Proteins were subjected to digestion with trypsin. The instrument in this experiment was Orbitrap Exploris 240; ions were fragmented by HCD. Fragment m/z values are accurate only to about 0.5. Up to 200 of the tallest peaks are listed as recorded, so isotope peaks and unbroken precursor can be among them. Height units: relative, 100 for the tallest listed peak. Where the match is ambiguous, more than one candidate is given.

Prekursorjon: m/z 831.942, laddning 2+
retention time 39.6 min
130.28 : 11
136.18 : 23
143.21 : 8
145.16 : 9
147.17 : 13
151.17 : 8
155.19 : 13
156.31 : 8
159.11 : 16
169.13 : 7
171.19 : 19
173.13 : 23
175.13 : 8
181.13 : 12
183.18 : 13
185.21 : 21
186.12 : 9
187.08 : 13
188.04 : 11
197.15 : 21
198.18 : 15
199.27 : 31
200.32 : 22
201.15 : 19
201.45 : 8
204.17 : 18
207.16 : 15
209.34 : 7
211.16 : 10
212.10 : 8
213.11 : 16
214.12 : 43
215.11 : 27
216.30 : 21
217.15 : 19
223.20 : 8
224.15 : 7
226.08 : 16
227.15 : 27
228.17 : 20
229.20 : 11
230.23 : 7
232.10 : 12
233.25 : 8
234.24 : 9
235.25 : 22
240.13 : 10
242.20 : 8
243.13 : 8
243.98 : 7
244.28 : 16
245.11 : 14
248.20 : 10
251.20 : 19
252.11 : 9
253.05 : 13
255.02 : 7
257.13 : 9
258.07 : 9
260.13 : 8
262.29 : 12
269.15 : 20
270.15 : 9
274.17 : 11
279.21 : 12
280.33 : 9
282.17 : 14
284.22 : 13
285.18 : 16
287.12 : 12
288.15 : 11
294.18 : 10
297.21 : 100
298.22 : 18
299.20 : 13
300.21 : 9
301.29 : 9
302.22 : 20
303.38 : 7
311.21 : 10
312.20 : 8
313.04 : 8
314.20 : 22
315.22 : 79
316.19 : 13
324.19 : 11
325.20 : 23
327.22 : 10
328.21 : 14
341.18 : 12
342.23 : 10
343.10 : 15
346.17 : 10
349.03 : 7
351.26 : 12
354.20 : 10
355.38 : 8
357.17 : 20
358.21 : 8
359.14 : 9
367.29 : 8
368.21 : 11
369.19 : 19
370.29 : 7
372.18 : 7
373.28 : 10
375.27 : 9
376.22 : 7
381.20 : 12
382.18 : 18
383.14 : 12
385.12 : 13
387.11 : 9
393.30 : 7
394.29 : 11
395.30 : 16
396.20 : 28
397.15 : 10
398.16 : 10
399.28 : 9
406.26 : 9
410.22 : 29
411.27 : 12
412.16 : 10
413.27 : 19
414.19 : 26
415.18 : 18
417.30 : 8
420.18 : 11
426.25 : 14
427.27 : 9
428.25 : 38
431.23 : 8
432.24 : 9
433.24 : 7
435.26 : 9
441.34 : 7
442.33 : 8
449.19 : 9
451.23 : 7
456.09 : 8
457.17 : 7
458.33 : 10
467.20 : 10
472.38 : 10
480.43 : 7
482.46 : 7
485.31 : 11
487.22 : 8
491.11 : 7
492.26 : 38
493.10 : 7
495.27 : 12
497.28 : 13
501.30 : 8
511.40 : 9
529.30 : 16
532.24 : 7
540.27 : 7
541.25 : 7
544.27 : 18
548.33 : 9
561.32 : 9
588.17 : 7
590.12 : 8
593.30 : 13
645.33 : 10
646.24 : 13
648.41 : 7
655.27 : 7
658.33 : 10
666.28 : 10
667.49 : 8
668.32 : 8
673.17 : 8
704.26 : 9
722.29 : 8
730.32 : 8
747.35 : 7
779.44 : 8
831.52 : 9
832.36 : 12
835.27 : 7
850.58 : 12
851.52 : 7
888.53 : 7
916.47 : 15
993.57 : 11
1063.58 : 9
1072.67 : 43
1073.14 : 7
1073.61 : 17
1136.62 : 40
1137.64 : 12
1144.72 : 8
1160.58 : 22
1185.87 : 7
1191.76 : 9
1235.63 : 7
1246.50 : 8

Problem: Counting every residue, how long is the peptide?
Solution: The peptide is 15 residues long.

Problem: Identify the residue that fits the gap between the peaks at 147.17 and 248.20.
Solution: Difference 101.03, in line with threonine (T) (residue mass 101.05).

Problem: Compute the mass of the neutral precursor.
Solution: From (m/z − 1.00728) × 2 we get 1661.869 Da.

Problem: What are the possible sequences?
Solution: VNTVLPGFIETPM(+15.99)TK
Probability: 0.99

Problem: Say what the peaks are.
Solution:
- 147.17: y1 +K
- 248.20: y2 +T
- 395.30: y3 +M(+15.99)
- 492.26: y4 +P
- 593.30: y5 +T
- 722.29: y6 +E
- 1136.62: y10
- 214.12: b2 +VN
- 315.22: b3 +T
- 414.19: b4 +V
- 197.15: b2-NH3
- 297.21: b3-H2O
- 396.20: b4-H2O
- 287.12: a3
- 493.10: y4 isotope
- 1137.64: y10 isotope

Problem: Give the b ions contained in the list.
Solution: b2, b3 and b4.

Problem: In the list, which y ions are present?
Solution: y1, y2, y3, y4, y5, y6 and y10.

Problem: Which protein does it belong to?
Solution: (3R)-3-hydroxyacyl-CoA dehydrogenase (LOC552493, A0A7M7GJY4), residues 180 to 194.